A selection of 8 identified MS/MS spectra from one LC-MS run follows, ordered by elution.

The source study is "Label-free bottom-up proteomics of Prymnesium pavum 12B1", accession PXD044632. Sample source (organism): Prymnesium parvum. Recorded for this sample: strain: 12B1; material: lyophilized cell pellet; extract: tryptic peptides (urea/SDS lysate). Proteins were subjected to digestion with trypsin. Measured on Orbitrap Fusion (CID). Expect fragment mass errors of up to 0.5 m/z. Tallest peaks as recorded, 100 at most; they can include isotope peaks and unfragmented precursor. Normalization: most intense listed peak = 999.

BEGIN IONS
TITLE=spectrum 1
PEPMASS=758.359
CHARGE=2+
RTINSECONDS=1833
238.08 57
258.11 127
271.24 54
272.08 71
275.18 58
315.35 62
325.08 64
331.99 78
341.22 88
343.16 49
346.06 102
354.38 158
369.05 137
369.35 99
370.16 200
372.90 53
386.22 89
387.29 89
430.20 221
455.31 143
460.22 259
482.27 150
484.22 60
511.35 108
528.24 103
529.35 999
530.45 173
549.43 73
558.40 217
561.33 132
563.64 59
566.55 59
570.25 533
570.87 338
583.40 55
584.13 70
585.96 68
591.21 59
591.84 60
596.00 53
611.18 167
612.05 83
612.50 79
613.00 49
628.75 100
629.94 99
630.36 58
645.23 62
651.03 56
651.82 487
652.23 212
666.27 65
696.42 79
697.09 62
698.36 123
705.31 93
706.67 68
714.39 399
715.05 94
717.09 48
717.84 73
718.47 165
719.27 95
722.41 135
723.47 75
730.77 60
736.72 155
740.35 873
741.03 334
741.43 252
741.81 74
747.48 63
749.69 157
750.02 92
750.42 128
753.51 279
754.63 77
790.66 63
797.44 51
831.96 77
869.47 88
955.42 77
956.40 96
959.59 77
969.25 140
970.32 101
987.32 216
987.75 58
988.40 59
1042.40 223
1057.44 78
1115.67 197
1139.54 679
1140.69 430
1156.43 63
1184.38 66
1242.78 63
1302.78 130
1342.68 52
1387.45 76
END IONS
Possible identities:
* VNYPSSDSHPASVR (very strong, 99%)
Peak assignments: 343.16 [y3-H2O], 511.35 [y5-H2O], 529.35 [y5], 530.45 [y5 13C], 561.33 [b5], 570.25 [y11++], 630.36 [b6-H2O], 651.82 [y12++], 666.27 [y6], 749.69 [prec-H2O++], 753.51 [y7], 754.63 [y7 13C], 955.42 [y9], 987.32 [b9], 1042.40 [y10], 1139.54 [y11], 1140.69 [y11 13C], 1302.78 [y12]

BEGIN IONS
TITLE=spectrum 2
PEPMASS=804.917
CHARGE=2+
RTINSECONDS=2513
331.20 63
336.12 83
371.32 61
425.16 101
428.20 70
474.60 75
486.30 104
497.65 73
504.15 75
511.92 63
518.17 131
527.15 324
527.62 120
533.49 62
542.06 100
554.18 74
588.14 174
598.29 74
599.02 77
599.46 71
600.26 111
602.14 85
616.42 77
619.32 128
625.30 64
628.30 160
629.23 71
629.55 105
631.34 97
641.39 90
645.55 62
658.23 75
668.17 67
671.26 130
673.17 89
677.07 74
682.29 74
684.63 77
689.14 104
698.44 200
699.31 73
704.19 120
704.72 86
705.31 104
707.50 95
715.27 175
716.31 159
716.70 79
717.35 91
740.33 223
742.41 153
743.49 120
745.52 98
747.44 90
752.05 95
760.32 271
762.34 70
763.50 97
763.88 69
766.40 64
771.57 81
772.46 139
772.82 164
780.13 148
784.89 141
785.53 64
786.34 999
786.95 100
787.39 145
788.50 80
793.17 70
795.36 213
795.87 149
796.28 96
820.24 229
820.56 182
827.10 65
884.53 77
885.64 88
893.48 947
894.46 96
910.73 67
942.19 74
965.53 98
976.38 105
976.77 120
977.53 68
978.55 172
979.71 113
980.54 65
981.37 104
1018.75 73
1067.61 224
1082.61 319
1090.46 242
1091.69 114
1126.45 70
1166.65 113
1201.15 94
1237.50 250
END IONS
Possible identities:
* ASAAAAVSSPPATPPASR (very strong, 99%)
Peak assignments: 425.16 [b6-H2O], 527.15 [y5], 619.32 [y13++], 628.30 [y6], 682.29 [y7-NH3], 795.36 [b10-H2O], 795.87 [prec-H2O++], 893.48 [y9], 894.46 [y9 13C], 981.37 [b12], 1067.61 [y11], 1082.61 [b13], 1166.65 [y12], 1237.50 [y13]

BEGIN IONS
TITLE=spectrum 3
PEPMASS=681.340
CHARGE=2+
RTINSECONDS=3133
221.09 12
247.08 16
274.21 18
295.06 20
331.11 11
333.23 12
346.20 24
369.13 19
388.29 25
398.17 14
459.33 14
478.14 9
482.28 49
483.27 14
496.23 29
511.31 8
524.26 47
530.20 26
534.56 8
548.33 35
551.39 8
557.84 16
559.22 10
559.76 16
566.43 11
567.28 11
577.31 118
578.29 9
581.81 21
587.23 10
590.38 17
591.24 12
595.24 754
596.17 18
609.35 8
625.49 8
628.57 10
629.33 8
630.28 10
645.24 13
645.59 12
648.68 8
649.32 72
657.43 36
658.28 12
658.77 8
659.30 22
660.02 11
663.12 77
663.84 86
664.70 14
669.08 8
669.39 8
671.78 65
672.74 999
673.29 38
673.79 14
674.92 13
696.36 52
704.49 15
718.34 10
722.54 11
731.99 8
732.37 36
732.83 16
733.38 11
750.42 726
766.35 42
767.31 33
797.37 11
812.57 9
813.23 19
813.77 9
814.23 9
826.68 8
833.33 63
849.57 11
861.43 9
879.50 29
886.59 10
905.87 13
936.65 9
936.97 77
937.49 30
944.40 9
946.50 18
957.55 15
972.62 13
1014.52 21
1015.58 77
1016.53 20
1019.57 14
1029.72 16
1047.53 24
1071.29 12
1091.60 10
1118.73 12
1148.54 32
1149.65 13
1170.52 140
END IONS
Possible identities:
* SGVATITHFDASR (very strong, 99%)
Peak assignments: 388.29 [a5], 524.26 [y9++], 577.31 [y5-H2O], 578.29 [y5-H2O 13C], 595.24 [y5], 596.17 [y5 13C], 672.74 [prec-H2O++], 732.37 [y6], 833.33 [y7], 1047.53 [y9], 1170.52 [b12-NH3]

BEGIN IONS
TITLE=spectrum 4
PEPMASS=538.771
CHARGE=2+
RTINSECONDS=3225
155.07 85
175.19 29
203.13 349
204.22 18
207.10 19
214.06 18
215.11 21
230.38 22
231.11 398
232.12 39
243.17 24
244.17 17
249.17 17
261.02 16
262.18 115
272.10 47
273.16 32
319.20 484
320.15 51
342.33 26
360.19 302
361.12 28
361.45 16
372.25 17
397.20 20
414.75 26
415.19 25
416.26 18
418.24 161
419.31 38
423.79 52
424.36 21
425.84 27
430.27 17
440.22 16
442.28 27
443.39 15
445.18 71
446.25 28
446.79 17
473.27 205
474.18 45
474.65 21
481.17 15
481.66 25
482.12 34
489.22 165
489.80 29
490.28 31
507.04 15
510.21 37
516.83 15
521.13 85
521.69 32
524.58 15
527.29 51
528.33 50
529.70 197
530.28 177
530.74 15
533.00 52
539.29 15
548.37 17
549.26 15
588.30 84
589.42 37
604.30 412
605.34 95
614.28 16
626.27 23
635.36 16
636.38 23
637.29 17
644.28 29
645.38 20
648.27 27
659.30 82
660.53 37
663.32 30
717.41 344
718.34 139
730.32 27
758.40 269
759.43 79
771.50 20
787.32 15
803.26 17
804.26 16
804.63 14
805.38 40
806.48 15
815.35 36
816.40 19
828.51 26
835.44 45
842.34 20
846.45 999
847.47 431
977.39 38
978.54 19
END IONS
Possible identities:
* VMEIDAVGSR (very strong, 99%)
Peak assignments: 175.19 [y1], 203.13 [a2], 231.11 [b2], 262.18 [y2], 319.20 [y3], 360.19 [b3], 361.12 [b3 13C], 418.24 [y4], 419.31 [y4 13C], 423.79 [y8++], 445.18 [a4], 473.27 [b4], 474.18 [b4 13C], 489.22 [y5 or y9++], 529.70 [prec-H2O++], 588.30 [b5], 589.42 [b5 13C], 604.30 [y6], 605.34 [y6 13C], 659.30 [b6], 717.41 [y7], 718.34 [y7 13C], 758.40 [b7], 759.43 [b7 13C], 815.35 [b8], 816.40 [b8 13C], 828.51 [y8-H2O], 846.45 [y8], 847.47 [y8 13C], 977.39 [y9], 978.54 [y9 13C]

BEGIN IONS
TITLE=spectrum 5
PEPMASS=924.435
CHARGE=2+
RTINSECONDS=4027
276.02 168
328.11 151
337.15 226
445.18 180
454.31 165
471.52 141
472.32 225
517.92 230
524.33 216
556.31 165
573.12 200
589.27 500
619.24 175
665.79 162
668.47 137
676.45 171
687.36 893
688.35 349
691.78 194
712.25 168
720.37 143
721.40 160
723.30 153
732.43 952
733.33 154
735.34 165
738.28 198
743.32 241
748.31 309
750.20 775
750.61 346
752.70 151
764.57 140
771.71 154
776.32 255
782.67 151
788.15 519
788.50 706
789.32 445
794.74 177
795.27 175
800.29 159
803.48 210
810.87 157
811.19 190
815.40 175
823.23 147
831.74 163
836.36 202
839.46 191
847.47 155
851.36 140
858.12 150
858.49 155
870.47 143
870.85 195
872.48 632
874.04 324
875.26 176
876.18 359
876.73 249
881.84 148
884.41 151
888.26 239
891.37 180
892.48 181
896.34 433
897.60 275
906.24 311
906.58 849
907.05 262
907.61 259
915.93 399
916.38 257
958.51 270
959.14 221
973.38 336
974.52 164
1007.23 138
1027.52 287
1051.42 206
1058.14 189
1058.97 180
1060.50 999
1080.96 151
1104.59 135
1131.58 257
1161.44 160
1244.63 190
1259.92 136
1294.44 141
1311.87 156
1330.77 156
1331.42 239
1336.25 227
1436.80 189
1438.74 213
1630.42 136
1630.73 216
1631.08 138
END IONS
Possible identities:
* [Gln->pyro-Glu]-QMFQAQASTGQNQQVAK (very strong, 99%)
Peak assignments: 445.18 [y4], 556.31 [y5-NH3], 589.27 [b5], 665.79 [y13++], 687.36 [y6], 688.35 [y6 13C], 788.50 [b7], 789.32 [b7 13C], 803.48 [y15++], 815.40 [y7], 872.48 [y8], 973.38 [y9], 974.52 [y9 13C], 1060.50 [y10], 1131.58 [y11], 1161.44 [b11], 1330.77 [y13], 1630.73 [b15]

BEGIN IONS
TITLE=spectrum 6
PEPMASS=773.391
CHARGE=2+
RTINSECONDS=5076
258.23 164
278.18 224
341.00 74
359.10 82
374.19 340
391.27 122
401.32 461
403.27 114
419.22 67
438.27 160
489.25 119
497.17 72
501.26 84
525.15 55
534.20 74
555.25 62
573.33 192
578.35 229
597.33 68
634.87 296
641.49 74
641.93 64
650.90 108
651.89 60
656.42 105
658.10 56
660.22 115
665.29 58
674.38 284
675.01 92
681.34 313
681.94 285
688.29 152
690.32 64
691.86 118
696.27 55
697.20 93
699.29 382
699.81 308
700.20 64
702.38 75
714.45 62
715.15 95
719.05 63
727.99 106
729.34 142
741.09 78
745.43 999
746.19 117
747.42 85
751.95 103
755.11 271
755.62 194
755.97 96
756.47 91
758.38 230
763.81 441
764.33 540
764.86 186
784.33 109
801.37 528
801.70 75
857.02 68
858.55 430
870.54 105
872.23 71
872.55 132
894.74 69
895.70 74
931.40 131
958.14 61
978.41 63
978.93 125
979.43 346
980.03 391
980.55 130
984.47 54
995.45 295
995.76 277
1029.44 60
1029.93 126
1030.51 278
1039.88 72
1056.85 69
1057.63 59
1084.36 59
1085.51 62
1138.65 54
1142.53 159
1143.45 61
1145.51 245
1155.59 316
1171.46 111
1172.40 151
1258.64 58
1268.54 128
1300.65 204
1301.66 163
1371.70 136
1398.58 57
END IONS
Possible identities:
* YNLC[Carbamidomethyl]HLATGDLLR (very strong, 99%)
Peak assignments: 278.18 [b2], 374.19 [b3-NH3], 391.27 [b3], 401.32 [y3], 534.20 [b4-NH3], 555.25 [y5-H2O], 573.33 [y5], 578.35 [y10++], 634.87 [y11++], 656.42 [y6-H2O], 660.22 [a5], 674.38 [y6], 688.29 [b5], 691.86 [y12++], 745.43 [y7], 764.33 [prec-H2O++], 784.33 [b6-NH3], 801.37 [b6], 858.55 [y8], 872.55 [b7], 995.45 [y9], 1030.51 [b9], 1138.65 [y10-NH3], 1145.51 [b10], 1155.59 [y10], 1258.64 [b11], 1371.70 [b12]

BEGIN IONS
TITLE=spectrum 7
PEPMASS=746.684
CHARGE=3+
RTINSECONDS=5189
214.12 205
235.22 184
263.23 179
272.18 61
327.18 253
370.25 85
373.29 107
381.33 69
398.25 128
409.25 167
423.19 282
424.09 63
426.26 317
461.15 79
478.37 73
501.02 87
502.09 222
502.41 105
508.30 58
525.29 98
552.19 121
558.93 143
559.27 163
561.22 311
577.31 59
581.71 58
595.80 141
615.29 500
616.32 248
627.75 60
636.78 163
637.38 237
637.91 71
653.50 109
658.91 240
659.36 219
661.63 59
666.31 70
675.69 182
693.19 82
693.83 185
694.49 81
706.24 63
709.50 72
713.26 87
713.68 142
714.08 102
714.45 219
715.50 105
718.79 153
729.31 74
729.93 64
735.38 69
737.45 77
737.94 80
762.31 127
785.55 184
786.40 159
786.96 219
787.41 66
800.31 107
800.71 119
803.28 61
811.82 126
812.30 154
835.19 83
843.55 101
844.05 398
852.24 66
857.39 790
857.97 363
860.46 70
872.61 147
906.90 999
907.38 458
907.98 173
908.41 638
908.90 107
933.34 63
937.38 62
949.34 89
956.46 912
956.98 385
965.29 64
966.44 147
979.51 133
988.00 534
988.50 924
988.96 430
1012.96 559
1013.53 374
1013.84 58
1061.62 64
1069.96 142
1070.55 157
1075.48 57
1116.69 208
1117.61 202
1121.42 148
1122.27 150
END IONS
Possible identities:
* VNIVVNYDMPDSSDTYLHR (very strong, 99%)
Peak assignments: 214.12 [b2], 327.18 [b3], 409.25 [b4-NH3], 426.26 [b4], 508.30 [b5-NH3], 525.29 [b5], 595.80 [y10++], 661.63 [y11++], 718.79 [y12++], 800.71 [y13++], 857.39 [y14++], 906.90 [y15++], 956.46 [y16++], 1012.96 [y17++], 1069.96 [y18++], 1075.48 [y9-H2O]

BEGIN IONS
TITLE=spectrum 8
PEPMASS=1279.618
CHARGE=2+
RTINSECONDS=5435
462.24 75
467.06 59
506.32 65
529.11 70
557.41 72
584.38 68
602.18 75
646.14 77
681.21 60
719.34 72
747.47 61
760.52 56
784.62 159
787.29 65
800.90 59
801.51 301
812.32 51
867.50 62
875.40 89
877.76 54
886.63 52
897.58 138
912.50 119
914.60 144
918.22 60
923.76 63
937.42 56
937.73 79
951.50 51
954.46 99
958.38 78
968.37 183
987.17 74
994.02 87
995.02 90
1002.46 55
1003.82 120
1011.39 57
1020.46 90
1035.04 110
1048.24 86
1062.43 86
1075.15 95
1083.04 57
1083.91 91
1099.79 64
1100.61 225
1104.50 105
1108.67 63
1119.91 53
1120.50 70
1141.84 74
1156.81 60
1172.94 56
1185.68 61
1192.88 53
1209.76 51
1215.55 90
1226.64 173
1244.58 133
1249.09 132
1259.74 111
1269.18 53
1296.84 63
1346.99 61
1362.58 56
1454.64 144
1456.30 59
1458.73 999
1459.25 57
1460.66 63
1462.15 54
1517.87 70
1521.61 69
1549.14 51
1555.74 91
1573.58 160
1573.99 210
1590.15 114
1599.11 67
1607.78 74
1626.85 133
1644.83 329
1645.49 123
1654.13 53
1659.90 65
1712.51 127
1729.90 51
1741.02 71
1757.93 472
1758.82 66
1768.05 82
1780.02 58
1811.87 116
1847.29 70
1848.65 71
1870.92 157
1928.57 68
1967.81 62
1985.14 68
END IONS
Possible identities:
* NLC[Carbamidomethyl]DANIIADPEQTQQTGDTLIK (very strong, 99%)
Peak assignments: 557.41 [b5-NH3], 747.47 [y7], 801.51 [b7], 875.40 [y8], 886.63 [a8], 897.58 [b8-NH3], 914.60 [b8], 968.37 [b9-NH3], 1003.82 [y9], 1100.61 [b10], 1104.50 [y10], 1215.55 [y11-NH3], 1454.64 [b13], 1458.73 [y13], 1555.74 [b14], 1573.99 [y14], 1626.85 [y15-H2O], 1644.83 [y15], 1741.02 [y16-NH3], 1757.93 [y16], 1758.82 [y16 13C], 1811.87 [b16], 1870.92 [y17], 1985.14 [y18]